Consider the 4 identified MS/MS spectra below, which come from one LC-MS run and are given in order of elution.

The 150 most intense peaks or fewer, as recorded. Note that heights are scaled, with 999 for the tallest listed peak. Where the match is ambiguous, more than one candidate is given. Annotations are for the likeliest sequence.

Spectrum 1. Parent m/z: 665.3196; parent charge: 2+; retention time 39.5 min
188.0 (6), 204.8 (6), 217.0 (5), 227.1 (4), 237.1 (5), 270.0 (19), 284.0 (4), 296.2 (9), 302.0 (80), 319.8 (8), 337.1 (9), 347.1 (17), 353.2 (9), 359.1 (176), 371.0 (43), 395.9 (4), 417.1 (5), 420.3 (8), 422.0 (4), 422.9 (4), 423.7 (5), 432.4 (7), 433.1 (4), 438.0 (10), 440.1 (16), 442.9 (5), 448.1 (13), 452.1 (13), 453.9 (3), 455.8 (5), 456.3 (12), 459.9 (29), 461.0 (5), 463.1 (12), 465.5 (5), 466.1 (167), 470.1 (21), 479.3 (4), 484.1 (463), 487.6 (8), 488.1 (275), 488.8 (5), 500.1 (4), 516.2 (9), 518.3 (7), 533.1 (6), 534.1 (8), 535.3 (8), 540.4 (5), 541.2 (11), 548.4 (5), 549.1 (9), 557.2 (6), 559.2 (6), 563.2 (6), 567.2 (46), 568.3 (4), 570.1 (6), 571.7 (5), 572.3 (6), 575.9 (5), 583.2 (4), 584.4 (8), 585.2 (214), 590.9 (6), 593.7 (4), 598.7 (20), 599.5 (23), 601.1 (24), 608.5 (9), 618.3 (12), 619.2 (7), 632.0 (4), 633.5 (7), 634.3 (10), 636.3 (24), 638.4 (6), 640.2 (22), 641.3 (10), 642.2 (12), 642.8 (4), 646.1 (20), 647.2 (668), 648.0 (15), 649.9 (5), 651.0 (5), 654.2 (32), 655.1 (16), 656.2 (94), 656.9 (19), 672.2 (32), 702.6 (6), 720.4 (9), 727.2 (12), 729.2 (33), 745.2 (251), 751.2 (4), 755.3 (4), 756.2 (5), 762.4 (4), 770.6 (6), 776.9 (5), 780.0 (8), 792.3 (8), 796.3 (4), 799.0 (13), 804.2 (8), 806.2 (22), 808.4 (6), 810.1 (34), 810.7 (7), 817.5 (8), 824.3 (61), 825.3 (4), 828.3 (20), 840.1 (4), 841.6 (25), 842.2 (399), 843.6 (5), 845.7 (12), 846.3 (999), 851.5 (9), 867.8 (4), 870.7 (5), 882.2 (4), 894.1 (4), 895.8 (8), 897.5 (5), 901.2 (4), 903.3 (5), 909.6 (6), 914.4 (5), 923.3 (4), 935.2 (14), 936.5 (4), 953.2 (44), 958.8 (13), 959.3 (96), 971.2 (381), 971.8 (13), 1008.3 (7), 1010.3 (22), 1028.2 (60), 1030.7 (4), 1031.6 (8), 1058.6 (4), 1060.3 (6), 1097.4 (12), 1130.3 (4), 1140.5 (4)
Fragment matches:
302.0 → y2
359.1 → y3
488.1 → y4
601.1 → y5
745.2 → y7
846.3 → y8
959.3 → y9
371.0 → b4
484.1 → b5
585.2 → b6
672.2 → b7
729.2 → b8
842.2 → b9
971.2 → b10
1028.2 → b11
470.1 → y4-H2O
640.2 → y6-H2O
466.1 → b5-H2O
567.2 → b6-H2O
654.2 → b7-H2O
824.3 → b9-H2O
953.2 → b10-H2O
1010.3 → b11-H2O
656.2 → prec-H2O++
568.3 → b6-H2O isotope
641.3 → y6-H2O isotope
655.1 → b7-H2O isotope
825.3 → b9-H2O isotope
Putative IDs:
1. GPDTITSGIEGPW [99%]
PTMs: none; Molecular formula: C59H88N14O21; Error: -0.1 ppm; Neutral mass: 1328.625 Da; Cleavage: one end was not made by the enzyme; Residues whose order the peaks leave open: G1-T4, P12-W13

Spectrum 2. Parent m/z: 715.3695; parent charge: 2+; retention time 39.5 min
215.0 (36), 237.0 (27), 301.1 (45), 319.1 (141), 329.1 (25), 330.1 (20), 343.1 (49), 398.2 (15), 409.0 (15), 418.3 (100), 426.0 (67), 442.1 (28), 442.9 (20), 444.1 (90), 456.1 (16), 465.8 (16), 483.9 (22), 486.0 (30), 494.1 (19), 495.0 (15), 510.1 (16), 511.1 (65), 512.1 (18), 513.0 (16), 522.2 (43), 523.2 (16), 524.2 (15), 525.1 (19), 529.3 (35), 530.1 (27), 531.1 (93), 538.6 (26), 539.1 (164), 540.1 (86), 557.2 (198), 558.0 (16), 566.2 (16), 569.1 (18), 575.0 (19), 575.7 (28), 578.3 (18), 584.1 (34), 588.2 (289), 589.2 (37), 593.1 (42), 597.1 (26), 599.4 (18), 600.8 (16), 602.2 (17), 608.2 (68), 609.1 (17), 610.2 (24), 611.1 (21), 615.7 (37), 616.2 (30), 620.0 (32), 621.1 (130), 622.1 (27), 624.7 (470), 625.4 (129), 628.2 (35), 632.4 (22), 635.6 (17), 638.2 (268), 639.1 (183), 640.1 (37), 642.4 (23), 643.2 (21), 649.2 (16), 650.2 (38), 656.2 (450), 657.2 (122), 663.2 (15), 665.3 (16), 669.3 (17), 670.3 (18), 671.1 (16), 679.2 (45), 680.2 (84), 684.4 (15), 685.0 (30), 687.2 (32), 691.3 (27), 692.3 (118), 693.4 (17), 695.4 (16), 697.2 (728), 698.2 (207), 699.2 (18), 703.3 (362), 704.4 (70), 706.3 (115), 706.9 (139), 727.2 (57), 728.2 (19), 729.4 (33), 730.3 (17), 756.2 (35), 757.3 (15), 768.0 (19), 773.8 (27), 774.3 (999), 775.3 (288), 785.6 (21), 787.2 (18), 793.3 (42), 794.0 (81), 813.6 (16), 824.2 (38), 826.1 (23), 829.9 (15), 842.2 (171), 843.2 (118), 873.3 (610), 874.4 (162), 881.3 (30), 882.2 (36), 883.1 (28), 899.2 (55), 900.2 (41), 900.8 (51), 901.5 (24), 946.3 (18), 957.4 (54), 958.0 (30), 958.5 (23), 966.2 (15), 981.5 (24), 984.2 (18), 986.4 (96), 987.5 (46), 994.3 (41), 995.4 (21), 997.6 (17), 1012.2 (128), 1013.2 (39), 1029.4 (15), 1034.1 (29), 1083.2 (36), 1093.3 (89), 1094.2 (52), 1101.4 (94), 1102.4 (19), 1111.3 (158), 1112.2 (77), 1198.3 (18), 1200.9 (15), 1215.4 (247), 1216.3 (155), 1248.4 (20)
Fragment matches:
319.1 → y2
418.3 → y3
531.1 → y4
588.2 → y5
703.3 → y6
774.3 → y7
873.3 → y8
986.4 → y9
1101.4 → y10
1215.4 → y11
215.0 → b2
329.1 → b3
444.1 → b4
557.2 → b5
656.2 → b6
727.2 → b7
842.2 → b8
624.7 → b12++
756.2 → y7-H2O
426.0 → b4-H2O
539.1 → b5-H2O
638.2 → b6-H2O
824.2 → b8-H2O
881.3 → b9-H2O
882.2 → b9-NH3
706.3 → prec-H2O++
558.0 → b5 isotope
589.2 → y5 isotope
657.2 → b6 isotope
704.4 → y6 isotope
728.2 → b7 isotope
757.3 → y7-H2O isotope
775.3 → y7 isotope
843.2 → b8 isotope
874.4 → y8 isotope
987.5 → y9 isotope
1102.4 → y10 isotope
1216.3 → y11 isotope
Putative IDs:
1. TLNDLVADGLVHY [99%]
PTMs: none; Molecular formula: C64H100N16O21; Error: -0.3 ppm; Neutral mass: 1428.724 Da; Cleavage: one end was not made by the enzyme; Residues whose order the peaks leave open: T1-L2

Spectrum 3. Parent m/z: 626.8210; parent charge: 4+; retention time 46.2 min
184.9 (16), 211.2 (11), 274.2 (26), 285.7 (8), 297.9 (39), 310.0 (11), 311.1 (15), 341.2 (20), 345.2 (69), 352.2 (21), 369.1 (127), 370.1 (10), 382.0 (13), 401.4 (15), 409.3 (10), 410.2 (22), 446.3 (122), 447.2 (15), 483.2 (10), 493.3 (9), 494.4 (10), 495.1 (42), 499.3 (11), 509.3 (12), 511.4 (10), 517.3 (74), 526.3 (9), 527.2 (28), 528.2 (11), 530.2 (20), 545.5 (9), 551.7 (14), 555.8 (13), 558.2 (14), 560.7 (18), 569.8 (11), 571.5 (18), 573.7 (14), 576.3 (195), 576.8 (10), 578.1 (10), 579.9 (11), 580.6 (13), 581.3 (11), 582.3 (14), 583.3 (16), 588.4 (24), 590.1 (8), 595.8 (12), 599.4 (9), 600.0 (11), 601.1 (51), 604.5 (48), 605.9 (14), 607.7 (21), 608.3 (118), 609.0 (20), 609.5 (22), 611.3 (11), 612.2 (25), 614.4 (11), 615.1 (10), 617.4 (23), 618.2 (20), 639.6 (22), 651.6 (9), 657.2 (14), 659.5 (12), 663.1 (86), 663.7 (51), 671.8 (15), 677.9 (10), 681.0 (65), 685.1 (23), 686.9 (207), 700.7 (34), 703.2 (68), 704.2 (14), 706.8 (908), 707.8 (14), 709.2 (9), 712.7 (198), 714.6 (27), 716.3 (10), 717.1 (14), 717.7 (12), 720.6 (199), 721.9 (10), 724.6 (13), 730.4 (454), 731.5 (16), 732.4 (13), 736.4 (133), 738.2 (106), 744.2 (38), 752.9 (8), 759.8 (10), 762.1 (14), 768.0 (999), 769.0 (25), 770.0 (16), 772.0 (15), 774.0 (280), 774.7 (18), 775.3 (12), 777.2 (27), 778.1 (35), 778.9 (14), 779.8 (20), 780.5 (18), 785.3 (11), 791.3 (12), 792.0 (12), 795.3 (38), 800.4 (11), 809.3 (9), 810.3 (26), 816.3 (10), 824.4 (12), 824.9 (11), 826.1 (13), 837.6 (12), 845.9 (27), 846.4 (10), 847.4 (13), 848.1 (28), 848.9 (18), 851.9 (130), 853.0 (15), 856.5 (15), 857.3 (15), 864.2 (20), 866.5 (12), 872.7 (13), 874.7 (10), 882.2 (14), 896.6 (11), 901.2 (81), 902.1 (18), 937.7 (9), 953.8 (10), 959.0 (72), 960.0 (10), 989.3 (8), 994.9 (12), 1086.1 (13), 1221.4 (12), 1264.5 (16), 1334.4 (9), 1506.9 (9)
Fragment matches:
274.2 → y2
345.2 → y3
446.3 → y4
517.3 → y5
588.4 → y6
703.2 → y7
712.7 → y21+++
736.4 → y22+++
774.0 → y23+++
369.1 → b4
612.2 → b13++
738.2 → b15++
795.3 → b16++
851.9 → b17++
901.2 → b18++
959.0 → b19++
706.8 → y21-H2O+++
730.4 → y22-H2O+++
768.0 → y23-H2O+++
370.1 → b4 isotope
447.2 → y4 isotope
704.2 → y7 isotope
Putative IDs:
1. ALLAPDDDAVAAVHDDIVDAATAVR [99%]
PTMs: none; Molecular formula: C107H174N30O39; Error: -0.2 ppm; Neutral mass: 2503.255 Da; Cleavage: one end was not made by the enzyme; Residues whose order the peaks leave open: A1-L2, P5-V13, H14-D15, V24-R25

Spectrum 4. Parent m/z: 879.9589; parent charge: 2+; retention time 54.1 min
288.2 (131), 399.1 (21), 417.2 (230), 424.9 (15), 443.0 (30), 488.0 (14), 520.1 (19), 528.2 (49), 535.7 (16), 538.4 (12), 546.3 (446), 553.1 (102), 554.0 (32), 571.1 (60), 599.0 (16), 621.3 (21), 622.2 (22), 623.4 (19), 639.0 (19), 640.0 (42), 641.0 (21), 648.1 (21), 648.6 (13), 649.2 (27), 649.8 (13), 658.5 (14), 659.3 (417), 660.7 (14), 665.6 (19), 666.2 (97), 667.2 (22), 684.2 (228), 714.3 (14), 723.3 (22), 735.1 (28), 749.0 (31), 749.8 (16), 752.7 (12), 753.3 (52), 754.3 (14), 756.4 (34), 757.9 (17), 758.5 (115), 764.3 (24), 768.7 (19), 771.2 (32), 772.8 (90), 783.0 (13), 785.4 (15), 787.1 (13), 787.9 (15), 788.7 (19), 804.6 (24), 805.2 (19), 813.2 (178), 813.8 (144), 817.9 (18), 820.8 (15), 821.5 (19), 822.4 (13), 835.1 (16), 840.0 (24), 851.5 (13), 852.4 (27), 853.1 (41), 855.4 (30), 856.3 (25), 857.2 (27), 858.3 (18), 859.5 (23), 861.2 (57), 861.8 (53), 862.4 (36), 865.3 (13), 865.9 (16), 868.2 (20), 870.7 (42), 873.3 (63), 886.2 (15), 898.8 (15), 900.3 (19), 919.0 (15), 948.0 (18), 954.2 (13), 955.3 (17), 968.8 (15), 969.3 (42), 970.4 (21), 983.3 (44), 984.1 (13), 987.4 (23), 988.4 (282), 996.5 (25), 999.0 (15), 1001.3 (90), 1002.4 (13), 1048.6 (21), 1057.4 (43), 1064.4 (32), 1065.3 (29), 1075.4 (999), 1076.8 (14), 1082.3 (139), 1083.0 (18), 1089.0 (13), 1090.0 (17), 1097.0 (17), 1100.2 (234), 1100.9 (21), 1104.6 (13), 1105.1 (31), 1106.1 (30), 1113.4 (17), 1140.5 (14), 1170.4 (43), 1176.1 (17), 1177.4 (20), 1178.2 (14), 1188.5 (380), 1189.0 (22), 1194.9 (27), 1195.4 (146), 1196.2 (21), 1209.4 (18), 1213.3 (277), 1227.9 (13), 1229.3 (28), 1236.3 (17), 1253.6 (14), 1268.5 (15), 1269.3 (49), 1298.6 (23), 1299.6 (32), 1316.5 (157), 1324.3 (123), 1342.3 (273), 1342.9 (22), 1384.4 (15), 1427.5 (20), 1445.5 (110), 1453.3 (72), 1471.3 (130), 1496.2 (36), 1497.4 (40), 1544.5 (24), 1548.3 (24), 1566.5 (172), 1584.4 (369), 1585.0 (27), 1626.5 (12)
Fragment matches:
288.2 → y2
417.2 → y3
546.3 → y4
659.3 → y5
758.5 → y6
873.3 → y7
988.4 → y8
1075.4 → y9
1188.5 → y10
1316.5 → y11
1445.5 → y12
723.3 → y12++
1544.5 → y13
772.8 → y13++
443.0 → b4
571.1 → b5
684.2 → b6
771.2 → b7
1001.3 → b9
1100.2 → b10
1213.3 → b11
1342.3 → b12
1584.4 → b14
399.1 → y3-H2O
528.2 → y4-H2O
855.4 → y7-H2O
1057.4 → y9-H2O
1170.4 → y10-H2O
1298.6 → y11-H2O
1299.6 → y11-NH3
553.1 → b5-H2O
666.2 → b6-H2O
753.3 → b7-H2O
983.3 → b9-H2O
1082.3 → b10-H2O
1195.4 → b11-H2O
984.1 → b9-H2O isotope
1002.4 → b9 isotope
Putative IDs:
1. ITVEQLSDDVLEEIR [99%]
PTMs: none; Molecular formula: C75H127N19O29; Error: -0.8 ppm; Neutral mass: 1757.903 Da; Cleavage: one end was not made by the enzyme; Residues whose order the peaks leave open: I1-T2

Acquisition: Organisms in this study: Halobacterium salinarum and Homo sapiens. The study monitors systematic precursor mass shifts in high-resolution LC-MS/MS proteomics data, using tryptic digests of Halobacterium salinarum NRC-1 lysates, including a gas vesicle-depleted lysate, and human lung adenocarcinoma cell line lysates. This run is a gas vesicle-depleted lysate of H. salinarum NRC-1. Recorded for this sample: strain: NRC-1; material: gas vesicle-depleted cell lysate; medium: complex Halobacterium medium with trace metals (CM+). The enzyme used for digestion was trypsin. Instrument used: LTQ Orbitrap. Fragmentation used: CID. The fragment scans are low resolution (about ±0.5 m/z).